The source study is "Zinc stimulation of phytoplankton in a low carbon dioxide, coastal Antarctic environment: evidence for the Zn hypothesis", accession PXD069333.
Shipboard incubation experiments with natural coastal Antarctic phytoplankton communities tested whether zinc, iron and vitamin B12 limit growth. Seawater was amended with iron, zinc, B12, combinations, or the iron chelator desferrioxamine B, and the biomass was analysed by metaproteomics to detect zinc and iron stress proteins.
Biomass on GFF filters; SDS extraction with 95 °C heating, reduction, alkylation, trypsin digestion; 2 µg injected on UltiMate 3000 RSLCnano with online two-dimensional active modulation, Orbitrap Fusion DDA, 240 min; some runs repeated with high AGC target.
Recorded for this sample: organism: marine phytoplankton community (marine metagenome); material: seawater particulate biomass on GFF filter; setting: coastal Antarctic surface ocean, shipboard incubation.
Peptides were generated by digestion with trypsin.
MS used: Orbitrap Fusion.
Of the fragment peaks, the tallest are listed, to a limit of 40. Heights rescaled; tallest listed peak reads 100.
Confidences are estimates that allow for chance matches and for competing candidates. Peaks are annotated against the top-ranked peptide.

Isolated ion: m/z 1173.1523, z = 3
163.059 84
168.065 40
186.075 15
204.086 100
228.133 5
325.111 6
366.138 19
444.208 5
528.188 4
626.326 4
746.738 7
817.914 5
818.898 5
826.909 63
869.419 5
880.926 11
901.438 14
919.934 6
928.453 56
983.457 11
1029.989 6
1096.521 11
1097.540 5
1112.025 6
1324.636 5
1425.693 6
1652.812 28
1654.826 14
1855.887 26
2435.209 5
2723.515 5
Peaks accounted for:
* 626.326 = y5
* 869.419 = y7 +NE
* 983.457 = y8 +N
* 1096.521 = y9 +I
* 1324.636 = y11 +DI
* 1425.693 = y12 +T
* 228.133 = b2 +NL
* 444.208 = b4 +TD
* 168.065 = ox HexNAc-2H2O
* 186.075 = ox HexNAc-H2O
* 204.086 = ox HexNAc
* 366.138 = ox HexHexNAc
* 528.188 = ox Hex2HexNAc
* 826.909 = Y0++
* 928.453 = Y1++
* 1029.989 = Y2++
* 1652.812 = Y0
* 1855.887 = Y1
Peptide: N[+1864.6342]LTDIINNEHENVK, 0.90
Modifications: an N-glycan of composition HexNAc2Hex9 on N1
Molecular formula: C139H229N23O81
Explained intensity: 70%
Cleavages seen: 7 of 13
Precursor neutral mass: 3516.435 Da
Stretches of unproven order: N1-L2, N8-E9, H10-K14